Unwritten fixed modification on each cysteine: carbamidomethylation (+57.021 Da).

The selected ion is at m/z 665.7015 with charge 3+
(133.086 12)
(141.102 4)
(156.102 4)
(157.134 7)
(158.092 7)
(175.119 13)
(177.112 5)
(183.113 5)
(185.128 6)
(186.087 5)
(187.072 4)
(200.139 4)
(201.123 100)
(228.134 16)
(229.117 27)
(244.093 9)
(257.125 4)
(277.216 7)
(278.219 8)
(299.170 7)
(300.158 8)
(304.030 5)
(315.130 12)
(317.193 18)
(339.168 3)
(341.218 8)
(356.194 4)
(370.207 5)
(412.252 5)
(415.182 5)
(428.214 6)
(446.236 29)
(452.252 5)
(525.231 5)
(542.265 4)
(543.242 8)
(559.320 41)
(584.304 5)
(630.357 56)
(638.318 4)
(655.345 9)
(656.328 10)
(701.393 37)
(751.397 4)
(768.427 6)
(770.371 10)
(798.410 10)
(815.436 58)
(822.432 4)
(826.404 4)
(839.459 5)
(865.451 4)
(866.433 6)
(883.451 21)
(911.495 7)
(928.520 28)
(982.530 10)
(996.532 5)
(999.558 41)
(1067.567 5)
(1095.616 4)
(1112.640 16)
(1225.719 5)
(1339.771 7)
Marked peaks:
157.134  internal IA-CO
158.092  y1-NH3
175.119  y1
185.128  internal IA
186.087  internal NA
187.072  internal AD
200.139  internal IN-CO
201.123  a2
228.134  internal IN
229.117  b2
244.093  internal DQ
257.125  internal NAA
299.170  internal ALN
300.158  b3
315.130  internal ADQ
317.193  y3
341.218  internal INL
356.194  internal QIN
370.207  internal ALNA
412.252  internal NLLA
415.182  b4
428.214  internal IADQ
446.236  y4
525.231  b5-H2O
543.242  b5
559.320  y5
630.357  y6
638.318  b6-H2O
656.328  b6
701.393  y7
770.371  b7
798.410  y8-NH3
815.436  y8
839.459  y16-H2O²⁺
866.433  b8-NH3
883.451  b8
911.495  y9-NH3
928.520  y9
982.530  y10-NH3
996.532  b9
999.558  y10
1067.567  b10
1095.616  y11-NH3
1112.640  y11
1225.719  y12
1339.771  y13
Proposed peptides:
1. DIADQINLLALNAAIEAAR, 0.99
Precursor mass error: +1.5 ppm
Intensity explained: 88%
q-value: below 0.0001
Observed mass: 1994.083 Da
Order not fixed by the main ion series: D1-I2

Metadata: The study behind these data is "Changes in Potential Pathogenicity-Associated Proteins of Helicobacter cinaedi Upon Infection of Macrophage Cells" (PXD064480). Organism of origin: Helicobacter cinaedi CCUG 18818 = ATCC BAA-847. The peptides result from digestion with trypsin. The instrument used was Q Exactive HF.